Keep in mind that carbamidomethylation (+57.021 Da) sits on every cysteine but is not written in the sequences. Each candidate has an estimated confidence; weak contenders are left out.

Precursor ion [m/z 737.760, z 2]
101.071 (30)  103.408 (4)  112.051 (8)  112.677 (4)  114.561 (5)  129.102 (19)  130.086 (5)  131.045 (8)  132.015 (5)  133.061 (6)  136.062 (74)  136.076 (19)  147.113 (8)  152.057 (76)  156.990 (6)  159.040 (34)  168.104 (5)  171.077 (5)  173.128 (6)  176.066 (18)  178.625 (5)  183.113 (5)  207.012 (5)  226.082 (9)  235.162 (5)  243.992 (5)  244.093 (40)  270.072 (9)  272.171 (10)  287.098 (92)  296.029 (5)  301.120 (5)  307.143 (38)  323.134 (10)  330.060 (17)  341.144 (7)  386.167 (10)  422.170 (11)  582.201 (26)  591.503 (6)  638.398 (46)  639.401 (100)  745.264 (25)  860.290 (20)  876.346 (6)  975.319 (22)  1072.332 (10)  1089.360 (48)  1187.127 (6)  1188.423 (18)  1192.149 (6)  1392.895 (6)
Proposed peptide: [Carbamyl]-DQVNDDYCDCK (confidence 99%)
Modified residues: carbamylation on the N-terminus | Molecular formula: C56H83N17O26S2 | Calculated mass: 1473.5137 Da | Matched intensity: 46% | Bonds covered: 10 of 10 | From protein: Glucosidase 2 subunit beta (PRKCSH, P14314) | Species: Homo sapiens
Labelled peaks:
ion	m/z
Q immonium	101.07
y1-H2O	129.10
y1-NH3	130.09
a1	131.05
Y immonium	136.08
y1	147.11
b1	159.04
b2-NH3	270.07
b2	287.10
y2	307.14
b3	386.17
y3	422.17
y4	582.20
y5	745.26
y6	860.29
y7	975.32
y8-NH3	1072.33
y8	1089.36
y9	1188.42

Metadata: The biological source of the sample is Homo sapiens. Conditions of this sample: method: Q Exactive. Dissociation method: HCD.